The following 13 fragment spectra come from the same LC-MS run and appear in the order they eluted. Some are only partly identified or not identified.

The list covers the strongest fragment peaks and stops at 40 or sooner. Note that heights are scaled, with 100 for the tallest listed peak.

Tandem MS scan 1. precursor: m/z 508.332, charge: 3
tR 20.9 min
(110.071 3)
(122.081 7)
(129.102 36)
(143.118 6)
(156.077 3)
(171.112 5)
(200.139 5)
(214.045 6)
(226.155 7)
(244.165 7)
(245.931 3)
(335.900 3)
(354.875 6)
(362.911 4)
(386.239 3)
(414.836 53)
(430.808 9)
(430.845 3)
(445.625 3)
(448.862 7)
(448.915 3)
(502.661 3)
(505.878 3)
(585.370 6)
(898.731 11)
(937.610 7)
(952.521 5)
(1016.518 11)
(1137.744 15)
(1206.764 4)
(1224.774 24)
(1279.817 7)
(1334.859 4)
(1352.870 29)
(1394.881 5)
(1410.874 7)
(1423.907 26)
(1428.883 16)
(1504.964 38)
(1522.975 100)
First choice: VAKSPKKAKAAAKPK (fairly high, 90%)
Peak annotations: precursor at 1522.98; y1-18 at 129.10; y13 at 1352.87; y14 at 1423.91; y12 at 1224.77; y11 at 1137.74; y2 at 244.17; b13 at 1279.82; y2-18 at 226.16; a2 at 143.12; y6 at 585.37; b2 at 171.11; y13-18 at 1334.86; y12-18 at 1206.76; b4 at 386.24

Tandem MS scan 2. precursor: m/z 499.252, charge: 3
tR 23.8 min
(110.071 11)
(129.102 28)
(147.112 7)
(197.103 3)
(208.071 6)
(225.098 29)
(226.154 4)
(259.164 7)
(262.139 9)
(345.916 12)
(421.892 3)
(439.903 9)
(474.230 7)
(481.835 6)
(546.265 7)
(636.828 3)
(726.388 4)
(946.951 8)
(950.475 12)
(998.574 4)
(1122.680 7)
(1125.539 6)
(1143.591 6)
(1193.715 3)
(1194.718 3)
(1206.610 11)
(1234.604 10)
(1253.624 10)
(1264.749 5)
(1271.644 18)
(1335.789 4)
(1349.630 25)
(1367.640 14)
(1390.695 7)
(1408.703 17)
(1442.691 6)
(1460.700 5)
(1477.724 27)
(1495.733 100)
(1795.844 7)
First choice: SHQKRTPDFHDK (high, 98%)
Peak annotations: precursor at 1495.73; b2 at 225.10; y1-18 at 129.10; b11 at 1349.63; y10 at 1271.64; y11 at 1408.70; b8 at 950.48; a10 at 1206.61; immonium H at 110.07; b10 at 1234.60; y10-18 at 1253.62; y2 at 262.14; y4 at 546.27; y11-18 at 1390.70; y1 at 147.11; y9 at 1143.59; a2 at 197.10

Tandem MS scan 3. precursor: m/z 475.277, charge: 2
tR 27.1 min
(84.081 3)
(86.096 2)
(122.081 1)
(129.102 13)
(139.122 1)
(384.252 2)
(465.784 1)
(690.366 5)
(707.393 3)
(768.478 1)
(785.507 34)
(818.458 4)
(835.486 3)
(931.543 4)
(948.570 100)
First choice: AAKIKGQAY (very low, 25%); else KNGFVGSKL (very low, 10%); else KFEREKI (very low, 5%); else other (low, 60%)
The evidence is split between these peptides.
Peak annotations, taking the likeliest candidate: immonium K-17 at 84.08; immonium L/I at 86.10; b8 at 768.48

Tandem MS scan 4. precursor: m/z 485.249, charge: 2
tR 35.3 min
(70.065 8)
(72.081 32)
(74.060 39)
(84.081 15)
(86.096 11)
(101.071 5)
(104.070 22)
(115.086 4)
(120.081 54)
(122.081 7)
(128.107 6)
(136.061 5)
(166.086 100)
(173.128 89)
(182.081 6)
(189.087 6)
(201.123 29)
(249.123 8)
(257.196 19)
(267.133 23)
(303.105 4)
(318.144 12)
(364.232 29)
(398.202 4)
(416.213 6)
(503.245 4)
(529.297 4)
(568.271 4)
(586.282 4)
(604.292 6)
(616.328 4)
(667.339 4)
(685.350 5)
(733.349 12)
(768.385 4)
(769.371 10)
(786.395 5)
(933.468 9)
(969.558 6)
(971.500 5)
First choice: TVKEASSTF (fairly high, 95%)
Peak annotations: y1 at 166.09; a2 at 173.13; immonium F at 120.08; a1 at 74.06; immonium V at 72.08; b2 at 201.12; y2 at 267.13; immonium K-17 at 84.08; y7 at 769.37; y2-18 at 249.12; int. ST at 189.09; int. KEAS at 416.21; b8-18 at 786.40; b7-18 at 685.35; b6 at 616.33; b5 at 529.30

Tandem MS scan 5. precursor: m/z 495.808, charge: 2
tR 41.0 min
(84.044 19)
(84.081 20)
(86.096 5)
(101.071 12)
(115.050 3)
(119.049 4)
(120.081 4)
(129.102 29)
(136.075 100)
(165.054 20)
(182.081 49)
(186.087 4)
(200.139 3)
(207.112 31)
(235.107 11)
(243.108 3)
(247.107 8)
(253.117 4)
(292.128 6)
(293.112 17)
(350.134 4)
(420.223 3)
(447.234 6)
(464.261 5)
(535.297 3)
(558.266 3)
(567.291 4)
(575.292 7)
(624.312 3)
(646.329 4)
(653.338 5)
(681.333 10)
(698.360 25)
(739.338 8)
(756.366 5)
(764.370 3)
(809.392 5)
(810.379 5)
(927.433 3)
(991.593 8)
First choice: unidentified

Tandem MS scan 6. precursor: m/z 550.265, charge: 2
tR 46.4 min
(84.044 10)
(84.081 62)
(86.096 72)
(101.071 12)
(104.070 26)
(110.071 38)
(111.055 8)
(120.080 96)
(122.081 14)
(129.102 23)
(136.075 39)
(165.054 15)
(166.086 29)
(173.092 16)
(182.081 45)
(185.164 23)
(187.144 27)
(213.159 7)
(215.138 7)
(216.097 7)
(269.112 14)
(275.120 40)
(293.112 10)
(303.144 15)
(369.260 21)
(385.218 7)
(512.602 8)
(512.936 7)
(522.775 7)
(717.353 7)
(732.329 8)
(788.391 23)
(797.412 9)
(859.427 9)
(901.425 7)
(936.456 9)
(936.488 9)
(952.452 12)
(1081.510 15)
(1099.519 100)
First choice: no reliable match

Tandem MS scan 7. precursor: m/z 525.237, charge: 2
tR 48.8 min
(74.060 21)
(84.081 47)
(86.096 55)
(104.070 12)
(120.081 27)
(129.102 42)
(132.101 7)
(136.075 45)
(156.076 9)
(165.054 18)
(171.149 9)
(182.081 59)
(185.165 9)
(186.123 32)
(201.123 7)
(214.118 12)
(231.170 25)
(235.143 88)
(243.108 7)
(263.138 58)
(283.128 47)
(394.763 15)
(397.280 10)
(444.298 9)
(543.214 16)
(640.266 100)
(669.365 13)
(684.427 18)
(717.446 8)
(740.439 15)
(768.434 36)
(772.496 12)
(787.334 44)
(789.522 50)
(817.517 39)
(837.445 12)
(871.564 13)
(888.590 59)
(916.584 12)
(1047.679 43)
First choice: YVFPGDGASH (fairly high, 95%)
Peak annotations: y7 at 640.27; a2 at 235.14; b2 at 263.14; immonium Y at 136.08; y8 at 787.33; immonium F at 120.08; y6 at 543.21; y1 at 156.08; y2 at 243.11

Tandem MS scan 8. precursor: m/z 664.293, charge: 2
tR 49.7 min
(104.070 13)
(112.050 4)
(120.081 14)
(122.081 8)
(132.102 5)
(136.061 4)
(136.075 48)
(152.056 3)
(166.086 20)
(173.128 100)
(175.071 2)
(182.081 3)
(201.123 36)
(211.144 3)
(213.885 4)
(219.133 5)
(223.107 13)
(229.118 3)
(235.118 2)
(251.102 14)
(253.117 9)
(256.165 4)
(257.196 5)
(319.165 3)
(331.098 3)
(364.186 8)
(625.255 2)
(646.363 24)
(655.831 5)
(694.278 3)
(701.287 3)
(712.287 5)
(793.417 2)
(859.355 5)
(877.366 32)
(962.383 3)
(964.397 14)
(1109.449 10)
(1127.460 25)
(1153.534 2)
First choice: SIYSPDHTSSSF (fairly high, 90%)
Peak annotations: a2 at 173.13; immonium Y at 136.08; b2 at 201.12; y8 at 877.37; y10 at 1127.46; y1 at 166.09; immonium F at 120.08; y9 at 964.40; int. YS at 251.10; int. YS-28 at 223.11; y10-18 at 1109.45; y2 at 253.12; b3 at 364.19; y8-18 at 859.36; int. SS at 175.07; int. PDHTSS at 625.26

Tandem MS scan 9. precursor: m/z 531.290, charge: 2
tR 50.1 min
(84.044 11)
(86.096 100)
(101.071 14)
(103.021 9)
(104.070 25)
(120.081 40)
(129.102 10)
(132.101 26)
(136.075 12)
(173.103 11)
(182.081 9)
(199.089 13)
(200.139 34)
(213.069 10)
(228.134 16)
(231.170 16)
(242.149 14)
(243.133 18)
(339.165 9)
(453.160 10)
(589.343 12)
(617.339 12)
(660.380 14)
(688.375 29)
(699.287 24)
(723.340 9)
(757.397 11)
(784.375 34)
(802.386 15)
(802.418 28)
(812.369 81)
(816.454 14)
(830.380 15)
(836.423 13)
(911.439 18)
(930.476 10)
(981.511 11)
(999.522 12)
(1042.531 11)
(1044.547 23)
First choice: FARELANQL (fairly high, 90%)
Peak annotations: immonium L/I at 86.10; immonium F at 120.08; b6 at 688.38; b7 at 802.42; y1 at 132.10; y2-17 at 243.13; immonium Q at 101.07; a6 at 660.38; y2-18 at 242.15; a5 at 589.34; b5 at 617.34; immonium E-18 at 84.04; b8 at 930.48

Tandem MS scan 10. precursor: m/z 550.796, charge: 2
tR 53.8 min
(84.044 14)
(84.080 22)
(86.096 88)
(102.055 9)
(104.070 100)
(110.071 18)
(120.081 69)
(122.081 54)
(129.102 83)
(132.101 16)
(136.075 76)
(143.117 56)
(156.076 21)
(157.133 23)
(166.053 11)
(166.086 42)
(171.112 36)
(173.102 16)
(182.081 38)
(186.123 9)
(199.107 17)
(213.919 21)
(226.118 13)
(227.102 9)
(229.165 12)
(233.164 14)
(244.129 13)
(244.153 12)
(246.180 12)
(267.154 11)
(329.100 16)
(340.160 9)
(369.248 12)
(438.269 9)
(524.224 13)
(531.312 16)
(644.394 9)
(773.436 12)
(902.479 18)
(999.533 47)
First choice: TPEELGLDKV (high, 99%)
Peak annotations: immonium L/I at 86.10; y9 at 999.53; a2 at 171.11; immonium K-17 at 84.08; y8 at 902.48; b2 at 199.11; y5 at 531.31; immonium E-18 at 84.04; y2 at 246.18; y7 at 773.44; immonium E at 102.06; y6 at 644.39

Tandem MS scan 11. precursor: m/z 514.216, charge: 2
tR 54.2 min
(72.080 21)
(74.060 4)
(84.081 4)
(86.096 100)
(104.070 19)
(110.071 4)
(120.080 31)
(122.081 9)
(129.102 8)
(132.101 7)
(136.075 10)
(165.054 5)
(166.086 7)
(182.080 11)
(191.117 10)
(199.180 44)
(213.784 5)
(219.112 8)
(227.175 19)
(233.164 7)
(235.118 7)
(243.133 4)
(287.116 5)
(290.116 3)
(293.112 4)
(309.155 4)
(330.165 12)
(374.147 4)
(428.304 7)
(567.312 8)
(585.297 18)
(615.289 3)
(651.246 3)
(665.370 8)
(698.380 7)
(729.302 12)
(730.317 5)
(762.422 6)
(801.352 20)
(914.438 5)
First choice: no reliable match

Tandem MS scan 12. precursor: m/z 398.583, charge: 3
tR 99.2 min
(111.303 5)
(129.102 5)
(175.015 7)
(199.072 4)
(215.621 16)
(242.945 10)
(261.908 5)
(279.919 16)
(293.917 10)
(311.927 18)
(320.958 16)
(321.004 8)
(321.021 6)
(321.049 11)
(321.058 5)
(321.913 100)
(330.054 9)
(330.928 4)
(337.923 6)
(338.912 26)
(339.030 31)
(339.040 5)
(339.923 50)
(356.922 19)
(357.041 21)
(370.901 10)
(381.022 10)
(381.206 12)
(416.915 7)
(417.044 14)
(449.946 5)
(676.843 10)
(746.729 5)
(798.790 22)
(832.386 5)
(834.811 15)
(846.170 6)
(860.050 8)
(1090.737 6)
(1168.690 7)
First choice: not identified

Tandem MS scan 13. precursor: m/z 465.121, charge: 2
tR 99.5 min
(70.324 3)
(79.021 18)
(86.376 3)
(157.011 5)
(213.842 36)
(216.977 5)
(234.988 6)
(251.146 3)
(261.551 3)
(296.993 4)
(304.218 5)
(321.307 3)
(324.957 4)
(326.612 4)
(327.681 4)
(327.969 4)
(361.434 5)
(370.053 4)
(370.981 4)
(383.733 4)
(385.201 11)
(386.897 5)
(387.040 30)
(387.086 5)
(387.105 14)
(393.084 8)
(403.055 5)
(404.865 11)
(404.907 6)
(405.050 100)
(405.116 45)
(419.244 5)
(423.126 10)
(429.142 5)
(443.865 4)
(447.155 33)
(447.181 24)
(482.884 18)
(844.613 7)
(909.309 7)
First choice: no peptide assigned

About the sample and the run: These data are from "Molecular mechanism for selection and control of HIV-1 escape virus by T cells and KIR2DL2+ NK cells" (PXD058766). The study's record names Homo sapiens and Human immunodeficiency virus 1. Conditions of this sample: strain: CD4.221-C*12:02; material: B lymphoblastoid cells; treatment: HIV-1 NL4-3 infection; genotype: virus wild type; time: 3 days post infection; extract: HLA class I peptides (W6/32 immunoprecipitation); fraction: even fraction pool. The peptides were measured without protease digestion. Mass spectrometer: Q Exactive HF.